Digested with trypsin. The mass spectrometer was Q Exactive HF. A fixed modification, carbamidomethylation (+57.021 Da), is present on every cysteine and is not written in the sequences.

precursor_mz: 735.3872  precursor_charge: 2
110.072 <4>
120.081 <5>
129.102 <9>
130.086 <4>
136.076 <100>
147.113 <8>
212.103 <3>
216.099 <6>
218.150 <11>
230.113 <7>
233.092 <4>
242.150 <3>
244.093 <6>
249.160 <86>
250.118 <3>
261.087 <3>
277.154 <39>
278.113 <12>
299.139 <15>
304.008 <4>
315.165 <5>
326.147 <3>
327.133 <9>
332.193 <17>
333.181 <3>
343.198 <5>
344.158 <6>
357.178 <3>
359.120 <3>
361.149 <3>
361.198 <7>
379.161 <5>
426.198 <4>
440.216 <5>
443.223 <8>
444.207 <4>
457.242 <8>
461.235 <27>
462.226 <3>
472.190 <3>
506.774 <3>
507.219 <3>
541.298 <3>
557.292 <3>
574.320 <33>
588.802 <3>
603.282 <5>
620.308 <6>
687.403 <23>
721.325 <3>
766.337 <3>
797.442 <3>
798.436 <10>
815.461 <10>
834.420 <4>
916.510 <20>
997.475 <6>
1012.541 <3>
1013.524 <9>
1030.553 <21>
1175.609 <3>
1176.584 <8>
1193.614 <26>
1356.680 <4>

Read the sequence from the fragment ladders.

The precursor sits at m/z 735.3872 with charge 2+, so the neutral mass is 1468.760 Da.

y series, C-terminal end first, starting from the mass of water plus a proton (19.018):
y1 147.113: +128.095 = K
y2 218.150: +71.037 = A
y3 332.193: +114.043 = N
y4 461.235: +129.042 = E
y5 574.320: +113.085 = L/I
y6 687.403: +113.083 = L/I
y7 815.461: +128.058 = Q
y8 916.510: +101.049 = T
y9 1030.553: +114.043 = N
y10 1193.614: +163.061 = Y
y11 1356.680: +163.066 = Y
From the last y ion to the intact peptide (MH+): 113.09 = L/I

b series, N-terminal end first, starting from the mass of a proton (1.007):
b2 277.154: +276.147 = a gap (could be L/I + Y, in either order)
b3 440.216: +163.062 = Y

Result: IYYNTQIIENAK, 1468.756 Da (calculated). The steps do not tell L from I, so the letters chosen there are not shown by the ladders.

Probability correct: 99%
Matched peaks:
y1 +K	147.113
y2 +A	218.150
y3 +N	332.193
y4 +E	461.235
y5 +I	574.320
y6 +I	687.403
y7 +Q	815.461
y8 +T	916.510
y9 +N	1030.553
y10 +Y	1193.614
y11 +Y	1356.680
b2 +IY	277.154
b3 +Y	440.216
y1-H2O	129.102
y1-NH3	130.086
y3-NH3	315.165
y4-H2O	443.223
y4-NH3	444.207
y5-NH3	557.292
y7-NH3	798.436
y9-H2O	1012.541
y9-NH3	1013.524
y9-H2O^2	506.774
y10-H2O	1175.609
y10-NH3	1176.584
y10-NH3^2	588.802
b6-NH3	766.337
a2	249.160
int(TQ-H2O)	212.103
int(NT)	216.099
int(TQ)	230.113
int(QI)	242.150
int(EN)	244.093
int(YN-CO)	250.118
int(YN)	278.113
int(YY-CO)	299.139
int(NTQ-H2O)	326.147
int(YY)	327.133
int(TQI)	343.198
int(NTQ)	344.158
int(IEN)	357.178
int(YNT-H2O)	361.149
int(YNT)	379.161
int(NTQI)	457.242
int(YNTQ)	507.219
immonium Y	136.076